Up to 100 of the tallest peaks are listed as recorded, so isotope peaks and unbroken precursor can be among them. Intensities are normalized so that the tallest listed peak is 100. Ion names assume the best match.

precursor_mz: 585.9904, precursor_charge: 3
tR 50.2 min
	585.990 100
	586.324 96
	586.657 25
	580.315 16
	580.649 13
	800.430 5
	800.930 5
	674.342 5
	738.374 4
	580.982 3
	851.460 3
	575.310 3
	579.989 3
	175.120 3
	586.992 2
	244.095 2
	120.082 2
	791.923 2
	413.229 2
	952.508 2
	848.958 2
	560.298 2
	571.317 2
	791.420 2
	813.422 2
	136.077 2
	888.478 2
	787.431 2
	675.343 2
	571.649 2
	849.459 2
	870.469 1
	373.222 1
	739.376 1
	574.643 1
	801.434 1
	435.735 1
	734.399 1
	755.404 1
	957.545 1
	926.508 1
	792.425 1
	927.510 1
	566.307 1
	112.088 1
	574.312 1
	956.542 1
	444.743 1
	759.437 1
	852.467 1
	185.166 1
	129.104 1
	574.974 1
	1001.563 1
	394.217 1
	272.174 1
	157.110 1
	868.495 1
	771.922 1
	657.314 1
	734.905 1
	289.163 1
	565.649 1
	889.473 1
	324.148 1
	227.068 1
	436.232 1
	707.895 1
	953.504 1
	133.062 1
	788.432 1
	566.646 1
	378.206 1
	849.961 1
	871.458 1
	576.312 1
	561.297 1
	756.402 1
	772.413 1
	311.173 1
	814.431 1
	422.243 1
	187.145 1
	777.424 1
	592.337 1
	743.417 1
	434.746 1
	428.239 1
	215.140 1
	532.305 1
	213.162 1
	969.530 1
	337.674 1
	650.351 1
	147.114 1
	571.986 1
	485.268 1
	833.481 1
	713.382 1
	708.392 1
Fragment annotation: 175.120: y1; 289.163: y2; 592.337: y4; 755.404: y5; 378.206: y5^2+; 868.495: y6; 434.746: y6^2+; 969.530: y7; 485.268: y7^2+; 707.895: y11^2+; 771.922: y12^2+; 800.430: y13^2+; 413.229: b4; 560.298: b5; 674.342: b6; 337.674: b6^2+; 787.431: b7; 394.217: b7^2+; 888.478: b8; 444.743: b8^2+; 1001.563: b9; 734.399: b12^2+; 791.420: b13^2+; 157.110: y1-18; 428.239: y3-17; 575.310: y4-17; 738.374: y5-17; 851.460: y6-17; 952.508: y7-17; 791.923: y13-17^2+; 657.314: b6-17; 870.469: b8-18; 871.458: b8-17; 435.735: b8-18^2+; 574.312: b10-17^2+; 532.305: a5; 759.437: a7; 579.989: parent-18^3+; 580.315: parent-17^3+; 585.990: parent^3+; 187.145: internal-LT-28; 215.140: internal-LT; 112.088: imm. R-17; 120.082: imm. F; 136.077: imm. Y; 436.232: b8-18^2+ 13C; 561.297: b5 13C; 576.312: y4-17 13C; 580.649: parent-17^3+ 13C; 580.982: parent-17^3+ 13C2; 586.324: parent^3+ 13C; 586.657: parent^3+ 13C2; 586.992: parent^3+ 13C3; 675.343: b6 13C; 708.392: y11^2+ 13C; 734.905: b12^2+ 13C; 739.376: y5-17 13C; 756.402: y5 13C; 788.432: b7 13C; 792.425: y13-17^2+ 13C; 800.930: y13^2+ 13C; 801.434: y13^2+ 13C2; 852.467: y6-17 13C; 889.473: b8 13C; 953.504: y7-17 13C
Shortlist:
  RGQAFNLTLYFRNR: secure, 99%
Modifications: none
Chemical formula: C79H122N26O20
Calculated mass: 1754.9329 Da
Bonds covered: 12 of 13
Organism: Homo sapiens
Neutral mass: 1754.949 Da

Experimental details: Sample: Homo sapiens. The proteins were cleaved with trypsin. Ion dissociation was performed by HCD.